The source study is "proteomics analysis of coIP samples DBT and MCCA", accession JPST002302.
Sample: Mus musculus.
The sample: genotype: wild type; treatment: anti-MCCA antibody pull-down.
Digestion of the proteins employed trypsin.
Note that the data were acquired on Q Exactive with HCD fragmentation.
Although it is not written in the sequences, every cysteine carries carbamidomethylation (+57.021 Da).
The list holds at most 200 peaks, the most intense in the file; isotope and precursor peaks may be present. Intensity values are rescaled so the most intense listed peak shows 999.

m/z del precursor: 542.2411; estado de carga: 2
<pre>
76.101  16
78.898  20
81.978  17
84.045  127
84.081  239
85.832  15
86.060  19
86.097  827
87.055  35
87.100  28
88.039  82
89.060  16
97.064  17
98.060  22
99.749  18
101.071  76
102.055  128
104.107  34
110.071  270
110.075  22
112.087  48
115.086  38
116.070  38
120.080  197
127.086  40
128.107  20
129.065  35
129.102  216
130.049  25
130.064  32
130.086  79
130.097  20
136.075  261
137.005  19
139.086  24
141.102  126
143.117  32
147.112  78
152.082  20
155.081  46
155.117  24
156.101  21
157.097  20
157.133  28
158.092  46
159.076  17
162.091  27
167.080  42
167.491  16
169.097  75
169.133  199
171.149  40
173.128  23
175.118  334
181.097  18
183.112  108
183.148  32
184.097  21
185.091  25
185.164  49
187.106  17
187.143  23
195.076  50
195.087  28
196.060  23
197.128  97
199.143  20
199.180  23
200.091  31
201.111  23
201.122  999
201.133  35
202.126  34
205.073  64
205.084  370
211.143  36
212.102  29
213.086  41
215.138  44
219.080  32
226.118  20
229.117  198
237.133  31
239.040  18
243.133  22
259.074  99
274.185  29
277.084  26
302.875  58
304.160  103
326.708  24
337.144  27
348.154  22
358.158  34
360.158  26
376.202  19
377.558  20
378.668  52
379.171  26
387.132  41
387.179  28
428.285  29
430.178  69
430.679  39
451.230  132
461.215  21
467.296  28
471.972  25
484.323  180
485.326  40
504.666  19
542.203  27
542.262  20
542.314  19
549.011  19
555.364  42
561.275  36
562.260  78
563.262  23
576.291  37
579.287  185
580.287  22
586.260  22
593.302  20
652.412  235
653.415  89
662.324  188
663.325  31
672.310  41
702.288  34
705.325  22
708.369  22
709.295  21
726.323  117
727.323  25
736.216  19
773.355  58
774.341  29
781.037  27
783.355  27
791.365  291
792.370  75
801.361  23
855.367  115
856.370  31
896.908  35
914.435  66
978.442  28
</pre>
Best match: DLEM[Oxidation]QFQ[Deamidated]R [very high, 99%]
Chemical formula: C45H70N12O17S; Theoretical neutral mass: 1082.4703 Da; Precursor mass error: -2.4 ppm; Explained intensity: 45%; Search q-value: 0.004; Protein match: Carnitine O-palmitoyltransferase 1, muscle isoform (Cpt1b, Q924X2); Protein positions: 359-366; Organism: Mus musculus; Observed mass: 1082.468 Da
Fragment assignments: 175.118 y1 | 304.160 y2 | 451.230 y3 | 579.287 y4 | 726.323 y5 | 855.367 y6 | 229.117 b2 | 358.158 b3 | 158.092 y1-NH3 | 561.275 y4-H2O | 562.260 y4-NH3 | 662.324 y5-CH4SO | 709.295 y5-NH3 | 791.365 y6-CH4SO | 88.039 a1 | 201.122 a2 | 84.045 E-H2O immonium | 86.097 L/I immonium | 101.071 Q immonium | 102.055 E immonium | 112.087 R-NH3 immonium | 120.080 F immonium | 87.100 L/I immonium iso1 | 202.126 a2 iso1 | 563.262 y4-NH3 iso1 | 580.287 y4 iso1 | 663.325 y5-CH4SO iso1 | 727.323 y5 iso1 | 792.370 y6-CH4SO iso1 | 856.370 y6 iso1